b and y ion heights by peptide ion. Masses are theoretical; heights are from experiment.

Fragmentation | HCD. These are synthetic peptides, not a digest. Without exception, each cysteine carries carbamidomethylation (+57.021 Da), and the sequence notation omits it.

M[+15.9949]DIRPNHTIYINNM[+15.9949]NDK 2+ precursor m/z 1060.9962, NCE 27
376.183 6 y3
532.255 6 b4
637.261 9 y5
751.304 14 y6
864.388 11 y7
880.409 6 b7
929.965 100 y15²⁺
987.943 29 b16²⁺
1027.451 12 y8
1094.541 12 b9
1257.604 7 b10
1370.688 7 b11
1484.731 7 b12

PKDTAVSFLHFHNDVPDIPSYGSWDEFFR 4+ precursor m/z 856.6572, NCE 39
175.119 79 y1
226.155 47 b2
322.187 20 y2
341.182 33 b3
469.256 38 y3
513.267 21 b5
537.263 29 b14³⁺
598.298 88 y4
612.335 29 b6
690.857 9 b12²⁺
699.367 15 b7
713.325 51 y5
747.878 8 b13²⁺
805.392 42 b14²⁺
846.436 23 b8
854.926 32 b15²⁺
899.405 36 y6
959.520 11 b9
960.966 19 b17²⁺
986.437 37 y7
1017.508 12 b18²⁺
1043.458 100 y8
1096.579 11 b10
1206.521 45 y9
1293.553 58 y10
1390.606 58 y11

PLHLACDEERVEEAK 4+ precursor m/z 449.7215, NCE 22
147.113 13 y1
211.144 4 b2
218.150 48 y2
231.147 13 b4²⁺
266.666 32 b5²⁺
346.681 15 b6²⁺
348.203 35 b3
366.206 4 y6²⁺
404.195 18 b7²⁺
422.187 11 y10³⁺
430.727 49 y7²⁺
445.866 9 y11³⁺
461.287 21 b4
468.716 15 b8²⁺
483.561 11 y12³⁺
483.898 31 b12³⁺
495.249 20 y8²⁺
526.912 48 b13³⁺
529.247 10 y13³⁺
532.324 6 b5
552.762 46 y9²⁺
566.942 26 y14³⁺
632.777 100 y10²⁺
660.822 4 b11²⁺
668.296 31 y11²⁺
724.838 5 y12²⁺
725.343 19 b12²⁺
789.865 14 b13²⁺

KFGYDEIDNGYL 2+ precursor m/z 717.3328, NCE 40
132.102 100 y1
276.171 17 b2
295.165 51 y2
333.192 15 b3
496.255 23 b4
611.282 47 b5
740.325 59 b6
853.409 34 b7
968.436 48 b8
1139.500 15 b10

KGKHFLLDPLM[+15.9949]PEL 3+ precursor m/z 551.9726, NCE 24
132.102 5 y1
186.124 1 b2
261.145 1 y2
314.219 1 b3
356.219 1 b6²⁺
358.197 37 y3
412.761 1 b7²⁺
451.278 1 b4
470.274 3 b8²⁺
505.233 1 y4
518.801 2 b9²⁺
575.343 14 b10²⁺
598.346 1 b5
618.317 1 y5
648.860 100 b11²⁺
697.387 1 b12²⁺
711.430 1 b6
715.370 1 y6
761.908 11 b13²⁺
824.514 1 b7
939.541 2 b8
1149.678 1 b10
1296.713 1 b11

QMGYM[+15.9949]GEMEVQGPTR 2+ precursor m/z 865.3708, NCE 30
175.119 9 y1
260.106 26 b2
317.128 22 b3
373.219 18 y3
430.241 68 y4
480.191 7 b4
558.299 59 y5
625.779 13 y11²⁺
657.368 37 y6
786.410 33 y7
801.341 17 y14²⁺
917.451 46 y8
1046.494 13 y9
1103.515 100 y10
1250.550 36 y11
1470.635 31 y13

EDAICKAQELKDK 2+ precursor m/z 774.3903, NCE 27
147.113 11 y1
245.077 9 b2
262.140 38 y2
316.114 52 b3
390.235 18 y3
429.198 16 b4
503.319 22 y4
560.295 22 y9²⁺
589.229 7 b5
616.837 26 y10²⁺
632.361 9 y5
652.356 100 y11²⁺
701.338 48 b12²⁺
709.869 13 y12²⁺
760.420 13 y6
788.361 13 b7
831.457 36 y7
916.419 10 b8
959.552 25 y8
1045.462 13 b9
1119.583 63 y9
1158.546 19 b10
1232.667 6 y10
1286.641 15 b11
1401.668 7 b12